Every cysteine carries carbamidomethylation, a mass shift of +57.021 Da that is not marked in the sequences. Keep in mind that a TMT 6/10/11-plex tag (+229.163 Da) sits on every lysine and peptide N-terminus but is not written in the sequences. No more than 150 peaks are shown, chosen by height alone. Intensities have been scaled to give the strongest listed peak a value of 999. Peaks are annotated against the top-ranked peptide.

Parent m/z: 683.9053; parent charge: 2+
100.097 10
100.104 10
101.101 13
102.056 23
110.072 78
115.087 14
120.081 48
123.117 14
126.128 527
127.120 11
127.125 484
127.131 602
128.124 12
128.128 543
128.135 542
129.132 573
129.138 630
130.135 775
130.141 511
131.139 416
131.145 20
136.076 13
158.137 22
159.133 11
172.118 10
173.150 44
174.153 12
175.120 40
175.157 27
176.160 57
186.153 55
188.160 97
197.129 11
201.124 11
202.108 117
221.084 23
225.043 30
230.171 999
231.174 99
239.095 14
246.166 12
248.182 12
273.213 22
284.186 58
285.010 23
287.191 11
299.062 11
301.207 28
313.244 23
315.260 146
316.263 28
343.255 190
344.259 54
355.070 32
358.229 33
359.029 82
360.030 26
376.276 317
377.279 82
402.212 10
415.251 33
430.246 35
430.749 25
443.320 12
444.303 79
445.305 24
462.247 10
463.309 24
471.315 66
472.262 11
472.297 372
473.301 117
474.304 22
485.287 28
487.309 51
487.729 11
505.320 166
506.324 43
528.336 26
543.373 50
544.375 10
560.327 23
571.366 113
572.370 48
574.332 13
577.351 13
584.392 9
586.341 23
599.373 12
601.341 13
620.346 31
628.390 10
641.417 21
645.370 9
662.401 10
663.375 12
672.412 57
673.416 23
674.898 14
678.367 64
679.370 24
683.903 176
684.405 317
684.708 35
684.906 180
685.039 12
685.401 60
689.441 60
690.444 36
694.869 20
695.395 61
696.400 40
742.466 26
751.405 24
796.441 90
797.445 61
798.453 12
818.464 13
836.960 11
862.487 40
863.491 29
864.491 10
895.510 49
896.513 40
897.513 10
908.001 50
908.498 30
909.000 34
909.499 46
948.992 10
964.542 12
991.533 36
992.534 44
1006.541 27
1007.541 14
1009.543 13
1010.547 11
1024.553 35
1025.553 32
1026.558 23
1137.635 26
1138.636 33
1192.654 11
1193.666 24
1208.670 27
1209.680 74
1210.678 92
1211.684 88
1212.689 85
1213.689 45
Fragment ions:
* 102.056 = immonium E
* 126.128 = reporter
* 127.120 = reporter
* 127.125 = reporter
* 127.131 = reporter
* 128.124 = reporter
* 128.128 = reporter
* 128.135 = reporter
* 129.132 = reporter
* 129.138 = reporter
* 130.135 = reporter
* 130.141 = reporter
* 131.139 = reporter
* 131.145 = reporter
* 230.171 = cleaved tag
* 231.174 = cleaved tag M+1
* 315.260 = a1
* 316.263 = a1 M+1
* 343.255 = b1
* 344.259 = b1 M+1
* 376.276 = y1
* 377.279 = y1 M+1
* 444.303 = a2
* 445.305 = a2 M+1
* 472.297 = b2
* 473.301 = b2 M+1
* 474.304 = b2 M+2
* 487.309 = y2-H2O
* 505.320 = y2
* 506.324 = y2 M+1
* 543.373 = a3
* 544.375 = a3 M+1
* 571.366 = b3
* 572.370 = b3 M+1
* 672.412 = b4
* 673.416 = b4 M+1
* 674.898 = parent-H2O(2+)
* 678.367 = y3-NH3
* 679.370 = y3-NH3 M+1
* 683.903 = parent(2+)
* 695.395 = y3
* 696.400 = y3 M+1
* 796.441 = y4
* 797.445 = y4 M+1
* 798.453 = y4 M+2
* 862.487 = b5
* 863.491 = b5 M+1
* 864.491 = b5 M+2
* 895.510 = y5
* 896.513 = y5 M+1
* 897.513 = y5 M+2
* 991.533 = b6
* 992.534 = b6 M+1
* 1006.541 = y6-H2O
* 1007.541 = y6-H2O M+1
* 1024.553 = y6
* 1025.553 = y6 M+1
* 1026.558 = y6 M+2
Interpretation: LEVTW[+3.9949]EK
Certainty: 90%
Modifications: oxidation to kynurenine on W5 | Molecular formula: C57[13C]8H105N11[15N]2O18 | Calculated monoisotopic mass: 1365.7910 Da | Mass error: +3.7 ppm | Cleavages seen: 6 of 6 | Protein match: Probable leucine--tRNA ligase, mitochondrial (Lars2, Q8VDC0) | Residues: 632-638 | Measured neutral mass: 1365.796 Da | Order not shown by the fragments: none

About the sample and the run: The sample was prepared from Mus musculus. The sample: strain: C57BL/6 background; material: tibialis anterior muscle; health: mixed: healthy and Duchenne muscular dystrophy models; time: 80 weeks of age; multiplexed genotypes: wild type, mdx, mdx52 (3 mice each); fraction: IEF fraction 53. Digest: trypsin. MS instrument: Q Exactive | fragmentation: HCD.